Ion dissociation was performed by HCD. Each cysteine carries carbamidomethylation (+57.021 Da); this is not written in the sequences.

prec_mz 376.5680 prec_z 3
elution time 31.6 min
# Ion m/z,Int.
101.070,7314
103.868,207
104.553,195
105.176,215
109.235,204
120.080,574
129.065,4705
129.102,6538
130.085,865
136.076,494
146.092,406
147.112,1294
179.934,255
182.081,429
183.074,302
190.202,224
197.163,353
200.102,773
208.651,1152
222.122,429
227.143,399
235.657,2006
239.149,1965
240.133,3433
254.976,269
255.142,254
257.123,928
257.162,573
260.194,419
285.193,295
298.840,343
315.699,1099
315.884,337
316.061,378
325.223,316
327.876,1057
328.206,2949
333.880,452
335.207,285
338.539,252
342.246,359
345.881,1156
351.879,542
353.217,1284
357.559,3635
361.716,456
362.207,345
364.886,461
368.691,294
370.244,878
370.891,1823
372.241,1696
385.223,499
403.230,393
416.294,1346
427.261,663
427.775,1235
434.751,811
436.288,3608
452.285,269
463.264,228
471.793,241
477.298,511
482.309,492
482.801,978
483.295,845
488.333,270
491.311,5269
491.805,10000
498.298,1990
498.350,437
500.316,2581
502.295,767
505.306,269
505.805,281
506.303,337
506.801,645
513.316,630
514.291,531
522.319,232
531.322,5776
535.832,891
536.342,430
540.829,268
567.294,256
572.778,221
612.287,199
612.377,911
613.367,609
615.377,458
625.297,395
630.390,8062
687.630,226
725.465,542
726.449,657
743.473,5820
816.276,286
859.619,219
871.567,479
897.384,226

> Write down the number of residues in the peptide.
10 residues.

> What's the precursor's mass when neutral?
1126.682 Da, obtained as 3 × (m/z − 1.00728).

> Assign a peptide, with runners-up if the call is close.
GAQKIVDRLK 0.99

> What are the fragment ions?
147.112 y1; 260.194 y2; 416.294 y3; 208.651 y3++; 531.322 y4; 630.390 y5; 315.699 y5++; 743.473 y6; 372.241 y6++; 871.567 y7; 436.288 y7++; 500.316 y8++; 333.880 y8+++; 535.832 y9++; 357.559 y9+++; 129.065 b2; 257.123 b3; 498.298 b5; 434.751 b8++; 129.102 y1-H2O; 130.085 y1-NH3; 513.316 y4-H2O; 514.291 y4-NH3; 257.162 y4-H2O++; 612.377 y5-H2O; 613.367 y5-NH3; 725.465 y6-H2O; 726.449 y6-NH3; 427.775 y7-NH3++; 491.311 y8-H2O++; 491.805 y8-NH3++; 101.070 a2; 370.891 parent-NH3+++; 200.102 internal AQ; 370.244 internal QKI